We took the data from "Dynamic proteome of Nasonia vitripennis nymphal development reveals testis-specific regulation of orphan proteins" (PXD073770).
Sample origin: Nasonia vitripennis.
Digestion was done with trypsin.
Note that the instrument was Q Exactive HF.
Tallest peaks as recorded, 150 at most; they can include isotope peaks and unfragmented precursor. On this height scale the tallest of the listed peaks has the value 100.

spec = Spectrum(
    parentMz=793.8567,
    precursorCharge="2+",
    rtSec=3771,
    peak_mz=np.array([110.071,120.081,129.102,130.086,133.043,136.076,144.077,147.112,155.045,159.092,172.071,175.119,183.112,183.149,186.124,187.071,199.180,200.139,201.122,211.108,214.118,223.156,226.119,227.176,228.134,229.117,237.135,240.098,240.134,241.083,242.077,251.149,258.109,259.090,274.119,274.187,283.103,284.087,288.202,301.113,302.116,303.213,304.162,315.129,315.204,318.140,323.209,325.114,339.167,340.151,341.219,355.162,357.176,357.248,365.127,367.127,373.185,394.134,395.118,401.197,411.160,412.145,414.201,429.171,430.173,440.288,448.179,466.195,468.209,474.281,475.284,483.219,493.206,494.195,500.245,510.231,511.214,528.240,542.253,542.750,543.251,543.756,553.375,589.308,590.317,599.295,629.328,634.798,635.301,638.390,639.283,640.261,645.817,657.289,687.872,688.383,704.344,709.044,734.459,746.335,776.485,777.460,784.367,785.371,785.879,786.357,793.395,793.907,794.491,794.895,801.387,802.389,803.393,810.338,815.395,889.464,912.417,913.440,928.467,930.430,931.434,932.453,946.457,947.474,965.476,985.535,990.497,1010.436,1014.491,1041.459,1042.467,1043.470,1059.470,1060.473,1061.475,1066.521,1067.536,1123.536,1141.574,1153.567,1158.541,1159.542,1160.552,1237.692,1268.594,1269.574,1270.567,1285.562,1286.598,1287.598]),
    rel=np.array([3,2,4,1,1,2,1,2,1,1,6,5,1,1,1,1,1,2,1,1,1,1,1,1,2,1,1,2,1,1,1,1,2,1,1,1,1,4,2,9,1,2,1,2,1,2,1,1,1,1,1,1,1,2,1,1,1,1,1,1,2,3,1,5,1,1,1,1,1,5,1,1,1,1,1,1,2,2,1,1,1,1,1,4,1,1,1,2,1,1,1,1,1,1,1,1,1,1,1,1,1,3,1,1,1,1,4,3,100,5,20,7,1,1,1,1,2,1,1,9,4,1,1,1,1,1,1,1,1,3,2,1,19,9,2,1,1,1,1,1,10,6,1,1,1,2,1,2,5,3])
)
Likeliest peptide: NGEQVEEPDDWLR
Confidence in the match: secure, 99%
Mods: none; Monoisotopic mass: 1585.7009 Da; Cleavages seen: 10 of 12; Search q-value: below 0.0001; Protein: Alpha-1,4 glucan phosphorylase (100117812, A0A7M7H8P1); Organism: Nasonia vitripennis; Order taken from the database: N1-G2, P8-D9
Peak labels:
144.08 → a2
155.05 → b2-NH3
159.09 → W immonium
172.07 → b2
175.12 → y1
187.07 → internal GE
200.14 → internal QV-CO
201.12 → internal VE-CO
211.11 → internal VE-H2O
228.13 → internal QV
229.12 → internal VE
240.10 → internal EQ-H2O
241.08 → internal EE-H2O
258.11 → internal EQ
259.09 → internal EE
283.10 → b3-H2O
284.09 → b3-NH3
288.20 → y2
301.11 → b3
302.12 → b3 iso1
315.13 → internal GEQ
339.17 → internal EQV-H2O
357.18 → internal EQV
401.20 → y6++
411.16 → b4-H2O
412.15 → b4-NH3
414.20 → internal GEQV
429.17 → b4
430.17 → b4 iso1
474.28 → y3
475.28 → y3 iso1
500.25 → a5
510.23 → b5-H2O
511.21 → b5-NH3
528.24 → b5
589.31 → y4
590.32 → y4 iso1
634.80 → y10-H2O++
635.30 → y10-H2O++ iso1
640.26 → b6-NH3
657.29 → b6
784.37 → y6-NH3
801.39 → y6
802.39 → y6 iso1
803.39 → y6 iso2
912.42 → y7-H2O
930.43 → y7
931.43 → y7 iso1
1041.46 → y8-H2O
1042.47 → y8-H2O iso1
1043.47 → y8-H2O iso2
1059.47 → y8
1060.47 → y8 iso1
1061.48 → y8 iso2
1158.54 → y9
1159.54 → y9 iso1
1160.55 → y9 iso2
1268.59 → y10-H2O
1269.57 → y10-NH3
1270.57 → y10-NH3 iso1
1286.60 → y10
1287.60 → y10 iso1